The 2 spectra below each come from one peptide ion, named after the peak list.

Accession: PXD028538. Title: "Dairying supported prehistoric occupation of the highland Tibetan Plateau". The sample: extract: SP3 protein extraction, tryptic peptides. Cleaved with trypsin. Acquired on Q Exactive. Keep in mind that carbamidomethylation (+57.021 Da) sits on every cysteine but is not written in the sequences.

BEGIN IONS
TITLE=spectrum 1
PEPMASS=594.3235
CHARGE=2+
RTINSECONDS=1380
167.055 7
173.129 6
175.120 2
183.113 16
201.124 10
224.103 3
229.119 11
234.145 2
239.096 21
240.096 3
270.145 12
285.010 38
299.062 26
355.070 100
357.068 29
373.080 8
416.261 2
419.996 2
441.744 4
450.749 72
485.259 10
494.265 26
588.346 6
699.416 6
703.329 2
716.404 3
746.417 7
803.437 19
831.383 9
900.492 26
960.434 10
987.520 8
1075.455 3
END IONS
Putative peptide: VTSPGGTTAAGIR
Match probability: 0.99
Monoisotopic mass: 1186.6306 Da
Fragment ions: 175.12: y(1), 416.26: y(4), 588.35: y(6), 746.42: y(8), 803.44: y(9), 900.49: y(10), 450.75: y(10)²⁺, 987.52: y(11), 494.27: y(11)²⁺, 201.12: b(2), 441.74: y(10)-H2O²⁺, 485.26: y(11)-H2O²⁺, 183.11: b(2)-H2O, 270.15: b(3)-H2O, 173.13: a(2)

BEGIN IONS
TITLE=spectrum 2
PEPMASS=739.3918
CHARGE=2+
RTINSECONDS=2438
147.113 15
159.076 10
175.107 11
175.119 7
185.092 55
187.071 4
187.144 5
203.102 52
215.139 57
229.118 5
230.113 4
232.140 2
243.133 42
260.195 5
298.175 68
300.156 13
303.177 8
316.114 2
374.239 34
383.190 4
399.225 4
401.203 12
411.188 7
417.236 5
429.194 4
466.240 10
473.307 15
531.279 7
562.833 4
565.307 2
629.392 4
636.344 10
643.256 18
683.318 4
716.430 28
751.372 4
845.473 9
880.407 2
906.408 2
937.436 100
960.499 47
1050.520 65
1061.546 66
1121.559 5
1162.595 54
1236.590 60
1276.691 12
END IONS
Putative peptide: TTLTTDESGVVNIK
Match probability: 0.99
Monoisotopic mass: 1476.7672 Da
Fragment ions: 147.11: y(1), 260.20: y(2), 374.24: y(3), 473.31: y(4), 629.39: y(6), 716.43: y(7), 845.47: y(8), 960.50: y(9), 1061.55: y(10), 531.28: y(10)²⁺, 1162.60: y(11), 203.10: b(2), 417.24: b(4), 906.41: b(9), 185.09: b(2)-H2O, 298.18: b(3)-H2O, 399.23: b(4)-H2O, 175.11: a(2), 187.14: int. TL-CO, 215.14: int. TL